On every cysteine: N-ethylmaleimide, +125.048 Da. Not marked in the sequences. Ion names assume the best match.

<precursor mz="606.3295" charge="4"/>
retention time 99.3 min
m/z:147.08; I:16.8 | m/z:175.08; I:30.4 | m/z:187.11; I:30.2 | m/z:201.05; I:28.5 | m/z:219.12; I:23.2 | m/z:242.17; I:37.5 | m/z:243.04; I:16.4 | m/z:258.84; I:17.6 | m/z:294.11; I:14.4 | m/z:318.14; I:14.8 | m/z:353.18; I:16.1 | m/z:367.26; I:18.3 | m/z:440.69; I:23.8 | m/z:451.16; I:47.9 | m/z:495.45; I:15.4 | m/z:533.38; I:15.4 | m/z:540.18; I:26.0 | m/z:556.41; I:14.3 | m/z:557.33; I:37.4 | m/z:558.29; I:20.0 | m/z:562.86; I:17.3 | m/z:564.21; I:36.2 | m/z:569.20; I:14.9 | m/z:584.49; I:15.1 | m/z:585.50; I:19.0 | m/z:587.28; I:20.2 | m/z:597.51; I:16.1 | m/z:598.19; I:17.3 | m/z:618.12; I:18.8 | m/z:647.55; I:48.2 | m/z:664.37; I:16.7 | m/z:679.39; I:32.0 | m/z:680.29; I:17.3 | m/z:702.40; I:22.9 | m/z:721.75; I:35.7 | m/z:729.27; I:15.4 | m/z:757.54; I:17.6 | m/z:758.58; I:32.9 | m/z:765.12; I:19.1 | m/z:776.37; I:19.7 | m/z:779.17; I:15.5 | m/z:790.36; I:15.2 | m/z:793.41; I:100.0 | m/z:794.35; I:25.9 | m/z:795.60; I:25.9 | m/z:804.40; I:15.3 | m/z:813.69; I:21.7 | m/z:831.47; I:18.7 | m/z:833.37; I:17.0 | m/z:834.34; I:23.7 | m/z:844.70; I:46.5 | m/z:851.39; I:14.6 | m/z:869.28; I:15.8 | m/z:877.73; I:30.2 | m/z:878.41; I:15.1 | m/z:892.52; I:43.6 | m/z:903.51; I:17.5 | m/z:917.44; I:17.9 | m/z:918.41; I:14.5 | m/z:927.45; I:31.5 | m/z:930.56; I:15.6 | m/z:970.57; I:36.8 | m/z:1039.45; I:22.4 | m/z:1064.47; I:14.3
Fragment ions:
y1 +R	175.08
y6	702.40
y7 +E	831.47
y8 +V	930.56
y10++ +DK	587.28
y12++ +LA	679.39
y15++ +ATH	834.34
y16++ +S	877.73
y16+++	585.50
y17++ +V	927.45
y18++ +S	970.57
y18+++	647.55
b2 +LQ	242.17
b10++	533.38
b3-NH3	353.18
y5-NH3 or y15+++	556.41
Proposed sequence: LQQLSVSATHLADKVEEAVLDR - confident
Theoretical neutral mass: 2421.2864 Da
Backbone bonds with an ion: 11 of 21
Protein match: Protein moonraker (KIAA0753, Q2KHM9)
Protein's organism: Homo sapiens
Stretches of unproven order: L1-Q2, Q3-L4, A8-H10, L11-A12, D13-K14, E17-D21

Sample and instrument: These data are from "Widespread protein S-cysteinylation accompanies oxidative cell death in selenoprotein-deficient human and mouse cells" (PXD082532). Species listed for the study: Homo sapiens and Mus musculus. Experimental condition: extract: in-gel tryptic digest. Digest: trypsin. Data were collected with HCD fragmentation on Orbitrap Fusion Lumos. Fragment masses are of low resolution, good to about 0.5 m/z.